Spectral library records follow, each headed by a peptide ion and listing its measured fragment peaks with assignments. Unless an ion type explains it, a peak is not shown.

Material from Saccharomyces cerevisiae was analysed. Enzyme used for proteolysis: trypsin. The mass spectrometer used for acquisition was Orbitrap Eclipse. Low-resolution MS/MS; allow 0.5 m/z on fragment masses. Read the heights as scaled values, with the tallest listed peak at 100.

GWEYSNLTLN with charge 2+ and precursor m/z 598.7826
347.19 33 y3+
373.12 15 b3+
460.14 99 y4+
536.20 38 b4+
589.76 100 precursor-H2O++
661.36 44 y6+
737.32 24 b6+
824.40 33 y7+
850.38 68 b7+
851.36 30 b7+ iso1
951.38 16 b8+
1064.49 37 b9+
1065.53 17 b9+ iso1
Estimated probability: 99%